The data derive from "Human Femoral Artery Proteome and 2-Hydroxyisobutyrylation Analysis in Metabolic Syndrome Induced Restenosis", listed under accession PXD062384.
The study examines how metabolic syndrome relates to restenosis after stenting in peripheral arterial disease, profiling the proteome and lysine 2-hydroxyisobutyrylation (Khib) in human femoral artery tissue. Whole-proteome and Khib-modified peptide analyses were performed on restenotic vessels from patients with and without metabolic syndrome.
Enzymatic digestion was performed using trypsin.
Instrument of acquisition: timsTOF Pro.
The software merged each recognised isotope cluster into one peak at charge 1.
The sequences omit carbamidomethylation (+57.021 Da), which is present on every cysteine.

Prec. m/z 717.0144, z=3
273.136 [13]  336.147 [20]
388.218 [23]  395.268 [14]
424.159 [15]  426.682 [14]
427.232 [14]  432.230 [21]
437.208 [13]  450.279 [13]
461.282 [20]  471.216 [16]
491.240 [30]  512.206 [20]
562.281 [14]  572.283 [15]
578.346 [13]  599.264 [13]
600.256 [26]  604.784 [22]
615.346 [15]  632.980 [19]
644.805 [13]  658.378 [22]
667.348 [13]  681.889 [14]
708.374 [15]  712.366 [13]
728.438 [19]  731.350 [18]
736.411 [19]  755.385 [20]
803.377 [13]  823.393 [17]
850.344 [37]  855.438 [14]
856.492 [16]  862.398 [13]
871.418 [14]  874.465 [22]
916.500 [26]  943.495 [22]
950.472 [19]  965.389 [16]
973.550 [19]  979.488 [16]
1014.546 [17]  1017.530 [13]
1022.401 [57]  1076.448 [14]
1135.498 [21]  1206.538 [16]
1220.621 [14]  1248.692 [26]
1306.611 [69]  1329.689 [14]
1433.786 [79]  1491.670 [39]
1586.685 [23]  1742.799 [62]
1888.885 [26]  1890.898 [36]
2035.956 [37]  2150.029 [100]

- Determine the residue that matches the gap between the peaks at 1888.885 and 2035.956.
  Spacing 147.071 -> phenylalanine (F), residue mass 147.068.

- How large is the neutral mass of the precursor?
  Mass (neutral) 2148.021 Da, computed as (m/z − 1.00728) × 3.

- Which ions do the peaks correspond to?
  y4 599.264, b5 658.378, b6-H2O 755.385, y16-H2O^2 862.398, y16^2 871.418, y8 965.389, b9 1014.546, y10 1135.498, y11 1206.538, y14 1491.670, y17 1888.885, y18 2035.956

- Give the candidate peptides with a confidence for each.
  {"IFFHLN[Deamidated]AVALGDGGHYTCR": "high, 90%"}